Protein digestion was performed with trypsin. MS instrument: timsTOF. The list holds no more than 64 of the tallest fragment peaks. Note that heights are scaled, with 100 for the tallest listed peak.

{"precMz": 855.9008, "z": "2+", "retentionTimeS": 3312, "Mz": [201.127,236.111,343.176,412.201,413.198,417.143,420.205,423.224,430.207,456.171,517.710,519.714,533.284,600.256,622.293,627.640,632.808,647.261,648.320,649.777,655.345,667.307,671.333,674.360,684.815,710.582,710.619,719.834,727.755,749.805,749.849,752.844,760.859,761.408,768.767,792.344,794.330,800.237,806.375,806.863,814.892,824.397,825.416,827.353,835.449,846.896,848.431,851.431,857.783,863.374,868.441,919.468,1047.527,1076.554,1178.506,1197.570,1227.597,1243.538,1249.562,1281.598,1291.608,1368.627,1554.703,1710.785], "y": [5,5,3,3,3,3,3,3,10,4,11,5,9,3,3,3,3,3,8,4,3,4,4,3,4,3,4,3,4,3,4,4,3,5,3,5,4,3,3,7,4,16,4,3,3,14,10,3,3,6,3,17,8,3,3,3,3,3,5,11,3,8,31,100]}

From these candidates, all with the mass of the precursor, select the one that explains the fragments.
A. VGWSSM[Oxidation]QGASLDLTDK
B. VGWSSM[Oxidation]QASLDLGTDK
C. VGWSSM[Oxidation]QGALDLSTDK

Option: B; peptide: VGWSSM[Oxidation]QASLDLGTDK.

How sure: 99%
Peak identities:
1710.79	parent
1554.70	y14
919.47	y9
846.90	parent-H2O++
1281.60	y12
848.43	y8
430.21	b4
533.28	y5
648.32	y6
1368.63	y13
1047.53	y10
863.37	b8
761.41	y7
792.34	b7
684.82	y13++
1291.61	b12
1227.60	b12-CH4SO
412.20	b4-H2O
806.38	y15++
1178.51	b11
420.21	y4
343.18	b3